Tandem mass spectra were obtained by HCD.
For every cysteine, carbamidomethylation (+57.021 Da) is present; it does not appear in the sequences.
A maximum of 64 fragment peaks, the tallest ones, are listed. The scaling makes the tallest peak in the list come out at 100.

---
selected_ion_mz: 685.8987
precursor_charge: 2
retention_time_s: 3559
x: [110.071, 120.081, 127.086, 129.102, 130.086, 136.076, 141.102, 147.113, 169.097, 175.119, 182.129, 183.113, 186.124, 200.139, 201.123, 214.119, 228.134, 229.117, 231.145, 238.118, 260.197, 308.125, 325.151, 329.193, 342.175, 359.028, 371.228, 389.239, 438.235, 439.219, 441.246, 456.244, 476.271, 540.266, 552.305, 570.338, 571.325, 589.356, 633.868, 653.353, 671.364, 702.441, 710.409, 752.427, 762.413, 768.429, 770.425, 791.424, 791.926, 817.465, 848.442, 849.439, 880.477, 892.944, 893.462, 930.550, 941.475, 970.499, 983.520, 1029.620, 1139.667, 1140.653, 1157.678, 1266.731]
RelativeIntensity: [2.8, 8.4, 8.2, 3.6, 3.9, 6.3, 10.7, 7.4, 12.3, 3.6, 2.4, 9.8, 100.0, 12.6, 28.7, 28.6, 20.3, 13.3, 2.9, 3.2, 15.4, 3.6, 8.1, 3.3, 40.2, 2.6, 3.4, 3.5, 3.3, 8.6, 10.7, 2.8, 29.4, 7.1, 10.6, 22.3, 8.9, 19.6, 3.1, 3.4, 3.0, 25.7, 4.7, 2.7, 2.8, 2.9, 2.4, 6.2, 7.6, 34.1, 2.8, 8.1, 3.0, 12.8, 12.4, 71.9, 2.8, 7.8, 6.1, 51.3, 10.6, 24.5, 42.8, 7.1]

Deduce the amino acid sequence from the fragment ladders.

Converting the precursor at m/z 685.8987 (2+) to neutral mass gives 1369.783 Da.

Stepping through the y ions from the C-terminus, beginning from water plus a proton (19.018):
y1 147.113: +128.095 = K
y2 260.197: +113.084 = L/I
y3 389.239: +129.042 = E
y4 476.271: +87.032 = S
y5 589.356: +113.085 = L/I
y6 702.441: +113.085 = L/I
y7 817.465: +115.024 = D
y8 930.550: +113.085 = L/I
y9 1029.620: +99.070 = V
y10 1157.678: +128.058 = Q
From the final y ion to the full peptide (MH+): 213.11 = perhaps G + R, or N + V (order unknown)

b series, N-terminal end first, starting from the mass of a proton (1.007):
b2 214.119: +213.112 = perhaps G + R, or N + V (order unknown)
b3 342.175: +128.056 = Q
b4 441.246: +99.071 = V

These steps get as far as (213.112 Da)QVLDLLSELK, leaving the gaps open. Each L may be isoleucine.

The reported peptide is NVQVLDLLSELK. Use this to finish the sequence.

Gap 213.112 -> NV (213.111)
Whole peptide: calculated 1369.782 Da, measured 1369.783.

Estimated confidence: 0.99
Peaks accounted for: y1-H2O = 129.102 | y1-NH3 = 130.086 | y1 = 147.113 | LS-H2O internal = 183.113 | a2 = 186.124 | VQ-CO internal = 200.139 | LS internal = 201.123 | b2 = 214.119 | VQ internal = 228.134 | LD internal = 229.117 | y2 = 260.197 | b3-NH3 = 325.151 | b3 = 342.175 | y3-H2O = 371.228 | y3 = 389.239 | b4 = 441.246 | QVLD internal = 456.244 | y4 = 476.271 | y10-H2O++ = 570.338 | y5 = 589.356 | y6 = 702.441 | y7 = 817.465 | y8 = 930.550 | y9 = 1029.620 | y10-H2O = 1139.667 | y10-NH3 = 1140.653 | y10 = 1157.678